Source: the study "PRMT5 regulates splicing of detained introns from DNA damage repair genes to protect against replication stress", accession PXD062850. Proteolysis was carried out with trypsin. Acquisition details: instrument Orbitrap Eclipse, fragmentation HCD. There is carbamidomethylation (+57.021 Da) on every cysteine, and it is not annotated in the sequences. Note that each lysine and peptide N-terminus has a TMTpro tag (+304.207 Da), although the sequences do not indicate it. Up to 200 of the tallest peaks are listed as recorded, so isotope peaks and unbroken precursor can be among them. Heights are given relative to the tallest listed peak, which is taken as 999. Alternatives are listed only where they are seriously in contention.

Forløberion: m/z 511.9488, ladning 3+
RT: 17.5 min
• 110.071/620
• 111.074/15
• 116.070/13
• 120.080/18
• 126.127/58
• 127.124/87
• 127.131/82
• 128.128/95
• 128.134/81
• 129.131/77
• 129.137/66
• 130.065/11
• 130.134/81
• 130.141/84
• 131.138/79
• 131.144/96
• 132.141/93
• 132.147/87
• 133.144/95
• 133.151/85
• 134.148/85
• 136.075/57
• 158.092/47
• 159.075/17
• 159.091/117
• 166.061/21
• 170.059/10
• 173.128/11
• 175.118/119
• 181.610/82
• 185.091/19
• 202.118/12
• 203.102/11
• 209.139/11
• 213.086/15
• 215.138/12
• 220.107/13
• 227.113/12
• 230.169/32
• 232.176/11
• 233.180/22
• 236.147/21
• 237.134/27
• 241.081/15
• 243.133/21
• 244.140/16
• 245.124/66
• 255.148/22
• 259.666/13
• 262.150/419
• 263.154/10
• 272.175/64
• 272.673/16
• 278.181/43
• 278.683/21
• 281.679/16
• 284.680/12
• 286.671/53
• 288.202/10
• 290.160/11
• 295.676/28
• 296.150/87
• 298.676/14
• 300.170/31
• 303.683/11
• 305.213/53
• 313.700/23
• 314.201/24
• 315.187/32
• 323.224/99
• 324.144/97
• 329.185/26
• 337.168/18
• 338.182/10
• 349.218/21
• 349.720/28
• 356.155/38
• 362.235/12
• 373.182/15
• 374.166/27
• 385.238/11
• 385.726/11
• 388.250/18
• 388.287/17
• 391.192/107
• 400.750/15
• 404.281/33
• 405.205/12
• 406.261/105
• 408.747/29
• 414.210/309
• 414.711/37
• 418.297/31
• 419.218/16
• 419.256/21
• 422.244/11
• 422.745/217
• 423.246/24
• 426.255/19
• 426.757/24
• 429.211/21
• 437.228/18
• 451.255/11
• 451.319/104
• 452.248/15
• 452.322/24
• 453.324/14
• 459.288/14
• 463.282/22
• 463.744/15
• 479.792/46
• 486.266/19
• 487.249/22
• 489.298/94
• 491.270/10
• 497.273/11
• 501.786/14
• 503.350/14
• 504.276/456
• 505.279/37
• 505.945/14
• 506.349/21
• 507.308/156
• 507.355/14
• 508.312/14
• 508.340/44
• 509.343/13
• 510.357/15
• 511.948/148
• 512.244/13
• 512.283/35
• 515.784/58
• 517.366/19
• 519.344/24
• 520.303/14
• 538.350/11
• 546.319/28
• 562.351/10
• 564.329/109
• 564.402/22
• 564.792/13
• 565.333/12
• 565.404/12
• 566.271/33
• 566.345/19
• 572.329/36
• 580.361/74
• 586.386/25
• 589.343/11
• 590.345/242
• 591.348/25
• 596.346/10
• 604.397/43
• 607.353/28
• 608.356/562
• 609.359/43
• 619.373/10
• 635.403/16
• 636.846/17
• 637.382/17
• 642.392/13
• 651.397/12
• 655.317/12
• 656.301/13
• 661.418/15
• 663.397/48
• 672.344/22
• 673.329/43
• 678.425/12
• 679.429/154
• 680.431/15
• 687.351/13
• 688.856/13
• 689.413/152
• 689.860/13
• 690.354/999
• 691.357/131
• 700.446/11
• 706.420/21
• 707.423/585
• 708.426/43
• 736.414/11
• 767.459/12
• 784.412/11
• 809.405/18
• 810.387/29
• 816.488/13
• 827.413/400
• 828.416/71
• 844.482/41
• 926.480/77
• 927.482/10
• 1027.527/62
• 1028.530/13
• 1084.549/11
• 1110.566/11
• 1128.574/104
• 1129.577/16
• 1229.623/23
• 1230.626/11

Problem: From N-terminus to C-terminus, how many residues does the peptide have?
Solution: 10 amino acid residues.

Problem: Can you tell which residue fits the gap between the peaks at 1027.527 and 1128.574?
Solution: The difference is 101.047, which corresponds to threonine (T), residue mass 101.048.

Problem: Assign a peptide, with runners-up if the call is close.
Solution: TTTVHWLESR - 99%

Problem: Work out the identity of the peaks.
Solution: 175.118 y1 +R, 262.150 y2 +S, 391.192 y3 +E, 504.276 y4 +L, 690.354 y5 +W, 827.413 y6 +H, 414.210 y6++, 926.480 y7 +V, 463.744 y7++, 1027.527 y8 +T, 1128.574 y9 +T, 564.792 y9++, 406.261 b1 +T, 507.308 b2 +T, 608.356 b3 +T, 707.423 b4 +V, 844.482 b5 +H, 422.745 b5++, 515.784 b6++ +W, 572.329 b7++ +L, 636.846 b8++ +E, 158.092 y1-NH3, 244.140 y2-H2O, 245.124 y2-NH3, 373.182 y3-H2O, 374.166 y3-NH3, 486.266 y4-H2O, 487.249 y4-NH3, 672.344 y5-H2O, 673.329 y5-NH3, 337.168 y5-NH3++, 809.405 y6-H2O, 810.387 y6-NH3, 405.205 y6-H2O++, 1110.566 y9-H2O, 489.298 b2-H2O, 590.345 b3-H2O, 689.413 b4-H2O, 580.361 a3, 679.429 a4, 816.488 a5, 505.945 prec-H2O+++, 511.948 prec+++, 185.091 int TT-H2O, 203.102 int TT, 209.139 int VH-CO, 215.138 int LE-CO, 237.134 int VH, 243.133 int LE, 272.175 int WL-CO, 296.150 int HW-CO, 300.170 int WL, 324.144 int HW, 338.182 int TVH, 429.211 int WLE, 437.228 int HWL, 566.271 int HWLE, 110.071 H immonium, 159.091 W immonium, 305.213 cleaved tag, 126.127 tag reporter, 127.124 tag reporter, 127.131 tag reporter, 128.128 tag reporter, 128.134 tag reporter, 129.131 tag reporter, 129.137 tag reporter, 130.134 tag reporter, 130.141 tag reporter, 131.138 tag reporter, 131.144 tag reporter, 132.141 tag reporter, 132.147 tag reporter, 133.144 tag reporter, 133.151 tag reporter, 134.148 tag reporter, 111.074 H immonium 13C, 263.154 y2 13C, 414.711 y6++ 13C, 423.246 b5++ 13C, 505.279 y4 13C, 508.312 b2 13C, 512.283 prec+++ 13C, 591.348 b3-H2O 13C, 609.359 b3 13C, 680.431 a4 13C, 691.357 y5 13C, 708.426 b4 13C, 828.416 y6 13C, 927.482 y7 13C, 1028.530 y8 13C, 1129.577 y9 13C

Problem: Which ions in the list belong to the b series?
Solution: b1, b2, b3, b4, b5, b6, b7 and b8.

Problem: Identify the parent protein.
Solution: Pre-mRNA-processing-splicing factor 8 (PRPF8, Q6P2Q9), residues 811 to 820.

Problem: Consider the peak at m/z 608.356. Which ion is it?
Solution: That peak, m/z 608.356, is b3: the first 3 residues (TTT), charge 1+.

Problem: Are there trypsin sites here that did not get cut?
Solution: None.